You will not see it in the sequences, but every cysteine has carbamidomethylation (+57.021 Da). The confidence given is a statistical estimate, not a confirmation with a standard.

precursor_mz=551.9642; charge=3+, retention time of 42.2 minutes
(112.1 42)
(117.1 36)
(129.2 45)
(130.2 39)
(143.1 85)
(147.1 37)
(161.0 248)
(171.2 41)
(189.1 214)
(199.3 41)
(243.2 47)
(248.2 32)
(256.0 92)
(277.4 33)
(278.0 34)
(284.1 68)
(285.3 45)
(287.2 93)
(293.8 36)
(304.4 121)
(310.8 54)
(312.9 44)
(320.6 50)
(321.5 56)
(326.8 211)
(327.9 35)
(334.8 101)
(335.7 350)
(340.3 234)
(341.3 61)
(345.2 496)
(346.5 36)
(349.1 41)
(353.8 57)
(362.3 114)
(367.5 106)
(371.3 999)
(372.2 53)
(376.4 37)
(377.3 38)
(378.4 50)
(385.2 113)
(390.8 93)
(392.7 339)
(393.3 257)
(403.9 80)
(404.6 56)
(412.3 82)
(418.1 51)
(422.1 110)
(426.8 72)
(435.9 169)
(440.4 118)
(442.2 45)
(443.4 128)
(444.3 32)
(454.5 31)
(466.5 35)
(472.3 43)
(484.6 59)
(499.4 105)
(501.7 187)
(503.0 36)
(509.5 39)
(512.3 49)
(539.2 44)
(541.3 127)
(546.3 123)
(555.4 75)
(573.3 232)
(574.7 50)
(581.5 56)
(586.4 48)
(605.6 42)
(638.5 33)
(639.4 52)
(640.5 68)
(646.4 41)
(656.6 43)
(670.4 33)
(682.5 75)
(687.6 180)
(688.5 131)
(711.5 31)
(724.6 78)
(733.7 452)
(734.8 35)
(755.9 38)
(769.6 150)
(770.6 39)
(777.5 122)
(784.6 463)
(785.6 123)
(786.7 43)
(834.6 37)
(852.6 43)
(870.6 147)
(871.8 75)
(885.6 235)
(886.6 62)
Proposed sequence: TSGGRNPVTPWGVPTK
Conf.: 0.99
Other possibilities: -
Elemental formula: C73H116N22O22 | Precursor error: +4.4 ppm | Explained intensity: 38% | Species: Methylorubrum extorquens | Measured neutral mass: 1652.871 Da | Residues the ladder does not order: T1-S2, G3-N6, W11-V13, P14-K16
Fragment matches: b2 (189.1); b6++ (287.2); b7++ (335.7); y3 (345.2); b8++ (385.2); b9++ (435.9); y8++ (443.4); y10++ (541.3); precursor-H2O+++ (546.3); b6-H2O (555.4); b6 (573.3); b7 (670.4); y6 (687.6); y14++ (733.7); b8 (769.6); b8 isotope (770.6); y7 (784.6); y7 isotope (785.6); b9 (870.6); b9 isotope (871.8); y8 (885.6); y8 isotope (886.6)

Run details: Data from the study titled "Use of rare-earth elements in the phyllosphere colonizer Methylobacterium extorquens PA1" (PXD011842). Species of origin: Methylorubrum extorquens PA1. Conditions of this sample: strain: PA1; material: bacterial cells. Proteolytic enzyme: trypsin. MS2 spectra: HCD, acquired on Orbitrap Fusion. Fragment masses are of low resolution, good to about 0.5 m/z.